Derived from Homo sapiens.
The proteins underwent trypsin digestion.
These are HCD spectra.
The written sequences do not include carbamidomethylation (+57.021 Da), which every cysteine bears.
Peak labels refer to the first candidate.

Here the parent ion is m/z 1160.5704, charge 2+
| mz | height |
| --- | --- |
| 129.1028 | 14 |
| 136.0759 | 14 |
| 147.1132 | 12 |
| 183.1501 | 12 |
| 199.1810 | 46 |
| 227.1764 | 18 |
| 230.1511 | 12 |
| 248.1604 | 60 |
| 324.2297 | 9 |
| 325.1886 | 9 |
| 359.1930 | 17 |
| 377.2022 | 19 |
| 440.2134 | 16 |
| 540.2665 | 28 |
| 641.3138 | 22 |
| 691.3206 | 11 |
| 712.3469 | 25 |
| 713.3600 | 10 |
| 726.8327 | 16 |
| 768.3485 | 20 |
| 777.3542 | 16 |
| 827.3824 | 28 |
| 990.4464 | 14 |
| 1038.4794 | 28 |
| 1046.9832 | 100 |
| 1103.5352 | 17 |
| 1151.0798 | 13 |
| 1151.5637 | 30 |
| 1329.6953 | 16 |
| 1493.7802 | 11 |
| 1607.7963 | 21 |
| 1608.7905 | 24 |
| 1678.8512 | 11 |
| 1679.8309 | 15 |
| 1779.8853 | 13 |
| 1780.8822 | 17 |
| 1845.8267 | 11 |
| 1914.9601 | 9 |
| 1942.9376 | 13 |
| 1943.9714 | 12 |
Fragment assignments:
y17++ 1046.98
y2 248.16
a2 199.18
precursor-NH3++ 1151.56
y17-NH3++ 1038.48
y7 827.38
y4 540.27
y6 712.35
b13 M+1 1608.79
y5 641.31
b13 1607.80
y3 377.20
b2 227.18
b15 M+1 1780.88
y3-H2O 359.19
y9 1103.54
internal-PLND 440.21
b11 1329.70
imm. Y 136.08
y8 990.45
y1-H2O 129.10
b15 1779.89
precursor-H2O++ 1151.08
b16 1942.94
y1 147.11
y2-H2O 230.15
b14 1678.85
internal-PLN 325.19
b3 324.23
Proposed peptide: LLPLNDCRYALYDATYETK with an M+1 precursor
Posterior probability: 90%
Molecular formula: C104H159N25O33S
Share of listed intensity explained: 82%
Bond coverage: 11 of 18
Protein: Cofilin-2 (CFL2, Q9Y281)
Residues: 74-92
Species: Homo sapiens
Precursor neutral mass: 2319.126 Da (M+1 peak)
Order not fixed by the main ion series: L4-A10